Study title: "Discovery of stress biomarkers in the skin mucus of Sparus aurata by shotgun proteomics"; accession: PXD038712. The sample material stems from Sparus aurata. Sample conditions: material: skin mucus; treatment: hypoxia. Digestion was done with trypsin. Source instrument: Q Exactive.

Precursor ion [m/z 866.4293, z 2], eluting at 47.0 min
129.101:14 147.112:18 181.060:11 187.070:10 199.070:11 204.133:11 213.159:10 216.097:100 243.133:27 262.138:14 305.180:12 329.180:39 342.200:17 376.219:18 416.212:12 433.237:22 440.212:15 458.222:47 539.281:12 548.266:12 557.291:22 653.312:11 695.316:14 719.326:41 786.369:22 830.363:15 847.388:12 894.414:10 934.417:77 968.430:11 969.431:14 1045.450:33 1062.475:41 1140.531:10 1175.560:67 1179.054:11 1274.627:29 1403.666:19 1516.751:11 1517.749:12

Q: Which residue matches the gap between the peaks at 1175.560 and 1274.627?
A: For a gap of 99.067, the match is valine (V), with residue mass 99.068.

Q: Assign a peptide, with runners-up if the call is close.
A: SQLEVLQSQGNDQGTK
Chance of being right: 99%

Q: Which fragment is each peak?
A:
m/z 129.101: y1-H2O
m/z 147.112: y1
m/z 199.070: b2-NH3
m/z 213.159: int VL
m/z 216.097: b2
m/z 243.133: int LE
m/z 305.180: y3
m/z 329.180: b3
m/z 342.200: int LEV
m/z 416.212: y4-NH3
m/z 433.237: y4
m/z 440.212: b4-H2O
m/z 458.222: b4
m/z 539.281: b5-H2O
m/z 548.266: y5
m/z 557.291: b5
m/z 719.326: y7
m/z 830.363: y8-NH3
m/z 847.388: y8
m/z 934.417: y9
m/z 1045.450: y10-NH3
m/z 1062.475: y10
m/z 1175.560: y11
m/z 1274.627: y12
m/z 1403.666: y13
m/z 1516.751: y14
m/z 1517.749: y14 13C

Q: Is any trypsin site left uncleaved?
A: Zero.

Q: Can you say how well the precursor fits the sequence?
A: m/z calculated: 866.4290. Resulting error: +0.3 ppm.

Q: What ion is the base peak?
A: m/z 216.097 is b2: the first 2 residues (SQ), charge 1+.